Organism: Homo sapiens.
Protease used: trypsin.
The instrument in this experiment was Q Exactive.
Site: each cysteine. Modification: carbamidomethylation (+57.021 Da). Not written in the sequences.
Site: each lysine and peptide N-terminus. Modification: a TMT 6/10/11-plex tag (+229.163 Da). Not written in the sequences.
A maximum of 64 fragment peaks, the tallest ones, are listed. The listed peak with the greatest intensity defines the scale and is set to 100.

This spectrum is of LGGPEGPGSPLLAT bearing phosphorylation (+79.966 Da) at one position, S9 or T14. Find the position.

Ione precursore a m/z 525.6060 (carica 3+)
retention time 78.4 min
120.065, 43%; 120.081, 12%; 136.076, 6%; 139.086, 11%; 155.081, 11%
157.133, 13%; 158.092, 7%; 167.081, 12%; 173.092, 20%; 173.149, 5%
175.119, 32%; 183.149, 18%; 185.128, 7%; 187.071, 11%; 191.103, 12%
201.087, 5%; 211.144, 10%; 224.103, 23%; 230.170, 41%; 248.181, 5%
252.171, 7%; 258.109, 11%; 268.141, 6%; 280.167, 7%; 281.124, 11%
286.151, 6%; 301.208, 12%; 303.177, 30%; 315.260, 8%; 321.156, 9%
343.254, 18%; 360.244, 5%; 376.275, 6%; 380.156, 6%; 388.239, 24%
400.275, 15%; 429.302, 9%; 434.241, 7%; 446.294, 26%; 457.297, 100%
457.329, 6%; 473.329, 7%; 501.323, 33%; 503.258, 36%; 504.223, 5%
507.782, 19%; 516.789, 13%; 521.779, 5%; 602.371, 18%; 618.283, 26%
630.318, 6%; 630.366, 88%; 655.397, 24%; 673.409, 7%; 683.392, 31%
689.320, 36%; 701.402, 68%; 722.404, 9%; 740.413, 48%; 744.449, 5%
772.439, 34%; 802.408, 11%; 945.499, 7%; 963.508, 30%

The modification is located at S9, i.e. LGGPEGPGS[Phospho]PLLAT. Compatible with y1 at 120.065 and y2 at 191.103: S9. Not compatible: T14.

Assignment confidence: 99%
Annotation: y1 (120.065), y2-H2O (173.092), y2 (191.103), intact tag (230.170), a1 (315.260), b1 (343.254), b2 (400.275), a3 (429.302), b3 (457.297), a5 (655.397), b5 (683.392), b6-H2O (722.404), b6 (740.413), b9-H3PO4 (963.508)
Probable second peptide in the scan: ASLEAAIADAEQR/3 at m/z 525.28, with y1 (175.119), y2 (303.177), b2 (388.239), b3 (501.323), y4 (503.258), y5 (618.283), b4 (630.366), y6 (689.320), b5 (701.402), b6 (772.439), y7 (802.408)